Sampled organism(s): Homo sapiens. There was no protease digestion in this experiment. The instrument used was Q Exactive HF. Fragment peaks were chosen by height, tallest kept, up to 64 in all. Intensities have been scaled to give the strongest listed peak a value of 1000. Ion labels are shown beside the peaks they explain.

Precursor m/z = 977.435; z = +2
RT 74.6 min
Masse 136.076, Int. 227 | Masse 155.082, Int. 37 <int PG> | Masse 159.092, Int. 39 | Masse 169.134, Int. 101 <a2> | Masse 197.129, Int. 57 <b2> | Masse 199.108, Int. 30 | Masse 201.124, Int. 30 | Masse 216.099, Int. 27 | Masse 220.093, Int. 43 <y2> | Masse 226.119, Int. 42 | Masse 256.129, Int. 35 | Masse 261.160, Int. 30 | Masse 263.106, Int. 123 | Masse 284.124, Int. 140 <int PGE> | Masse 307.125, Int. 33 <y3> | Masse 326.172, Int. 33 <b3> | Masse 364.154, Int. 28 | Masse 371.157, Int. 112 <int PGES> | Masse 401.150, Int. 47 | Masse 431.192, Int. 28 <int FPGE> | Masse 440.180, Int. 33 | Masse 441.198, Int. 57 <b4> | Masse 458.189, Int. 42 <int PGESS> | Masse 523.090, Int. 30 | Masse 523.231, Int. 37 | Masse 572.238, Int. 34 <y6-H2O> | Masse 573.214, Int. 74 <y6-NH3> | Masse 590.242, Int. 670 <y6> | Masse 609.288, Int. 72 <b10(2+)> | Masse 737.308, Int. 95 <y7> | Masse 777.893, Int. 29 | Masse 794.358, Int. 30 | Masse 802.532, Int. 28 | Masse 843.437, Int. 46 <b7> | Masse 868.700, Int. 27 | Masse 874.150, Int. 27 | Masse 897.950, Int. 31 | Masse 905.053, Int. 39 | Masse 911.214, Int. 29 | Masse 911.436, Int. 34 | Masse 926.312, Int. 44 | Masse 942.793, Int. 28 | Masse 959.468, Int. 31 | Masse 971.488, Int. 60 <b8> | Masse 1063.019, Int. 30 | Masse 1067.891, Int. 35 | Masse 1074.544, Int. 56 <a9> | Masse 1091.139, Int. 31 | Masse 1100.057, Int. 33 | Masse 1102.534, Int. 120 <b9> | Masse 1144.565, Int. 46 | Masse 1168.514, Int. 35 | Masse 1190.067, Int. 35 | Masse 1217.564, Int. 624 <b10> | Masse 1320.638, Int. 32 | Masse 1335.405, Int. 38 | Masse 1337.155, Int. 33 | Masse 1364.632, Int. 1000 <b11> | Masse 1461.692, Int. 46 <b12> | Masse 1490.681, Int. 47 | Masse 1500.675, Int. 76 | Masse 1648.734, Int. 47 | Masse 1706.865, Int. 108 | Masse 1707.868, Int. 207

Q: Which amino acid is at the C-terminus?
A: That is asparagine (N).

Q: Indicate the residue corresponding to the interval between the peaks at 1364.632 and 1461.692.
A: The residue mass of proline (P) is 97.053, which matches the gap of 97.060.

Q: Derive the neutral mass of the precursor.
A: 1952.855 Da. Working: subtract the proton mass 1.00728 from the m/z, then multiply by 2.

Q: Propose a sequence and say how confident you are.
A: PVEDVFRQMDFPGESSN (confidence 99%)

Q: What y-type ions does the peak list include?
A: y2, y3, y6 and y7.

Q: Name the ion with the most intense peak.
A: The signal at m/z 1364.632 is annotated b11: the first 11 residues (PVEDVFRQMDF), charge 1+.

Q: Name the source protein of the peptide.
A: Zinc finger protein 638 (ZNF638, Q14966), residues 264 to 280.

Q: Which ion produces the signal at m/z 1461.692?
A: mz=1461.692; ion=b12; description=the first 12 residues (PVEDVFRQMDFP), charge 1+